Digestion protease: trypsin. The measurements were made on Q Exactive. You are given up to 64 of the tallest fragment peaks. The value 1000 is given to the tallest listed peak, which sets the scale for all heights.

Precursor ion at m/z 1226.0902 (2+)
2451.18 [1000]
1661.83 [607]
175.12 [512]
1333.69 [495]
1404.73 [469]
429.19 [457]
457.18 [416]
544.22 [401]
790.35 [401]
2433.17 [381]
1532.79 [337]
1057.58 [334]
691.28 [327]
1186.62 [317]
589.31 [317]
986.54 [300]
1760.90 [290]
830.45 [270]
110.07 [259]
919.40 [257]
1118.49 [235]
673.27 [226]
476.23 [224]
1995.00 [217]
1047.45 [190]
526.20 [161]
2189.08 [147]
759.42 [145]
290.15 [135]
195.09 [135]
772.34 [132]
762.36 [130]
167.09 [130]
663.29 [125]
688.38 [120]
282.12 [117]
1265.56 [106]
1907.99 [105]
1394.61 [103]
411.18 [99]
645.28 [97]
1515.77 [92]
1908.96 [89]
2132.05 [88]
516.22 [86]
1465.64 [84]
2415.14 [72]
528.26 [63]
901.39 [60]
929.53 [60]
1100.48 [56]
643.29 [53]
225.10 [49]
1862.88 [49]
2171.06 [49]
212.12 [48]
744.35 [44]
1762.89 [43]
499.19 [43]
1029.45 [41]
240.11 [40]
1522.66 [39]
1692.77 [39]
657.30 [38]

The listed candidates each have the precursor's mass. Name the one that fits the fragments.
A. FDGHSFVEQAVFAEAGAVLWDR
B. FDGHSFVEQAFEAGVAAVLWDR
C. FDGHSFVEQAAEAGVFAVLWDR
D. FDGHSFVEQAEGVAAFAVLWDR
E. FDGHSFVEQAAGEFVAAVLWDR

B; FDGHSFVEQAFEAGVAAVLWDR.

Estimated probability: 99%
Ions assigned:
| m/z | ion |
|---|---|
| 110.07 | Imm-H |
| 167.09 | int(GH-CO) |
| 175.12 | y1 |
| 195.09 | int(GH) |
| 225.10 | int(HS) |
| 282.12 | int(GHS) |
| 290.15 | y2 |
| 429.19 | a4 |
| 457.18 | b4 |
| 476.23 | y3 |
| 516.22 | a5 |
| 526.20 | b5-H2O |
| 544.22 | b5 |
| 589.31 | y4 |
| 663.29 | a6 |
| 673.27 | b6-H2O |
| 688.38 | y5 |
| 691.28 | b6 |
| 759.42 | y6 |
| 762.36 | a7 |
| 772.34 | b7-H2O |
| 790.35 | b7 |
| 830.45 | y7 |
| 901.39 | b8-H2O |
| 919.40 | b8 |
| 929.53 | y8 |
| 986.54 | y9 |
| 1029.45 | b9-H2O |
| 1047.45 | b9 |
| 1057.58 | y10 |
| 1100.48 | b10-H2O |
| 1118.49 | b10 |
| 1186.62 | y11 |
| 1265.56 | b11 |
| 1333.69 | y12 |
| 1394.61 | b12 |
| 1404.73 | y13 |
| 1465.64 | b13 |
| 1515.77 | y14-NH3 |
| 1522.66 | b14 |
| 1532.79 | y14 |
| 1661.83 | y15 |
| 1692.77 | b16 |
| 1760.90 | y16 |
| 1862.88 | b18 |
| 1995.00 | y18 |
| 2132.05 | y19 |
| 2171.06 | y20-H2O |
| 2189.08 | y20 |
| 2451.18 | precursor |